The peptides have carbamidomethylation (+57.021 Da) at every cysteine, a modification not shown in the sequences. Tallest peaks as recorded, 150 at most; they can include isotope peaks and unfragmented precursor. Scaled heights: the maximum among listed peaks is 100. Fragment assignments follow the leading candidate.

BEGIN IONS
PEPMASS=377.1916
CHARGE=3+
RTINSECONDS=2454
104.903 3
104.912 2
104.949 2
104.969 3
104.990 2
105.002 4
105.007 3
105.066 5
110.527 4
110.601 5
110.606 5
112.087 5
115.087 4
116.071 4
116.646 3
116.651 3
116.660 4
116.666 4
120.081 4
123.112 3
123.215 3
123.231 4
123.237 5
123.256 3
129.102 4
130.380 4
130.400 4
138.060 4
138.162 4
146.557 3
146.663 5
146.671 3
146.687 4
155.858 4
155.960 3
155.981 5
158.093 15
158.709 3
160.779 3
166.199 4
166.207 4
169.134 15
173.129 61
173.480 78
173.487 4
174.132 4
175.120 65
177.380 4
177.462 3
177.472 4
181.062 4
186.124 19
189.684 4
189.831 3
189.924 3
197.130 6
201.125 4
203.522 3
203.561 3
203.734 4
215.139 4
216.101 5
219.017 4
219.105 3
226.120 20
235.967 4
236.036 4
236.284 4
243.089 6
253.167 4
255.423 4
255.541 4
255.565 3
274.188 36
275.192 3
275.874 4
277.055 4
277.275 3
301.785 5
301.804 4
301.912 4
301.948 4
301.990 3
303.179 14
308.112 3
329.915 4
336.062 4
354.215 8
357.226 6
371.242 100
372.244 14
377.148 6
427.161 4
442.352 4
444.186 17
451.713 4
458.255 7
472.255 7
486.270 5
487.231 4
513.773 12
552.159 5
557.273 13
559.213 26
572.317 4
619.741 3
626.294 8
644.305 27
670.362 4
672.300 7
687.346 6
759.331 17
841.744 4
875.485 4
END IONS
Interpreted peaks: 371.242 is y3; 175.120 is y1; 173.129 is a2; 274.188 is y2; 644.305 is b6; 186.124 is y3++; 759.331 is b7; 444.186 is internal-RN(deam)GD; 158.093 is y1-NH3; 169.134 is internal-PV-CO; 372.244 is y3 isotope; 354.215 is y3-NH3; 626.294 is b6-H2O; 472.255 is b4; 357.226 is b3; 197.130 is internal-PV; 486.270 is y4; 112.087 is imm(R-NH3); 201.125 is b2; 174.132 is a2 isotope; 275.192 is y2 isotope
Putative IDs:
1. SLRN(deam)GDDPVR (99%)
Calculated monoisotopic mass: 1128.5524 Da | Precursor mass error: +0.5 ppm | Matched intensity: 47% | Source protein: Adenylyl-sulphate reductase, alpha subunit (aprA, Q72DT2) | Taxon: Nitratidesulfovibrio vulgaris | Order taken from the database: S1-L2, G5-D6

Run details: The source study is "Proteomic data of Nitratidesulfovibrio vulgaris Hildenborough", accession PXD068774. Origin (species): Nitratidesulfovibrio vulgaris str. Hildenborough. The proteins were cleaved with trypsin. MS instrument: Orbitrap Fusion | fragmentation: HCD.